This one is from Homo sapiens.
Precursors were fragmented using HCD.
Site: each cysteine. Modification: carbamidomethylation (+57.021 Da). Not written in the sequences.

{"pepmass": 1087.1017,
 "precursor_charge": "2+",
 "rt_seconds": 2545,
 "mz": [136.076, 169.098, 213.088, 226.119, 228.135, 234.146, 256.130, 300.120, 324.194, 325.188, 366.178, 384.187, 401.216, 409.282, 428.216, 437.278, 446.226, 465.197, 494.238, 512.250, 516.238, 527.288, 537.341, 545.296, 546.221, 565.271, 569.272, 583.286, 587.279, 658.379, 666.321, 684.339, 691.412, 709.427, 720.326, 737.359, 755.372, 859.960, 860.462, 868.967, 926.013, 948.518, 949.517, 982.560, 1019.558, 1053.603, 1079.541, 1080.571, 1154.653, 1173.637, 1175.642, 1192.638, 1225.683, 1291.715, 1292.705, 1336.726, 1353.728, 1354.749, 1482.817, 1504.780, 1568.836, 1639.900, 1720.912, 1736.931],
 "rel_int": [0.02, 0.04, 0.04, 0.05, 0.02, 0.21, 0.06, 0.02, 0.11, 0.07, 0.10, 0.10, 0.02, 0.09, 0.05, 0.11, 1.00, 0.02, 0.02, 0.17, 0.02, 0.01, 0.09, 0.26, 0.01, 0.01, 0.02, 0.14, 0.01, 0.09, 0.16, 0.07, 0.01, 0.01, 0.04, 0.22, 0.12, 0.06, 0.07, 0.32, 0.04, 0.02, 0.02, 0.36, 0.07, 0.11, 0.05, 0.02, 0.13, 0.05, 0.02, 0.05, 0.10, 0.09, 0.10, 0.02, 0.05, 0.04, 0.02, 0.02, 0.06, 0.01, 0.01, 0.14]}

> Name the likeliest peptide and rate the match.
[Gln->pyro-Glu]-QVLIPASQQATAPQVIVPDSK
Match confidence: 99%

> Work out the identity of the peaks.
- y4, 446.226
- y9, 982.560
- y17 2+, 868.967
- y5, 545.296
- y2, 234.146
- internal PASQQ, 512.250
- internal PASQQA, 583.286
- y17, 1736.931
- y11, 1154.653
- b4, 437.278
- y10, 1053.603
- b3, 324.194
- y12, 1225.683
- internal PASQ, 384.187
- a4, 409.282
- internal PQVIV, 537.341
- y6, 658.379
- y17-H2O 2+ M+1, 860.462
- internal PQV, 325.188
- b10, 1019.558
- internal PAS, 256.130
- y17-H2O 2+, 859.960
- y15, 1568.836
- y4-H2O, 428.216
- internal PQ, 226.119
- b12-H2O, 1173.637
- internal PA, 169.098
- internal PD, 213.088
- y13-NH3, 1336.726
- b9 M+1, 949.517
- b9, 948.518
- internal QV, 228.135
- internal PDS, 300.120
- y5-H2O, 527.288

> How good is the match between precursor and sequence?
Error +4.5 ppm vs. calculated m/z 1087.0968.

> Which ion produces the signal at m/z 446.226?
For m/z 446.226, the assignment is y4: the last 4 residues (PDSK), charge 1+.

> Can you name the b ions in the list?
b3, b4, b9 and b10.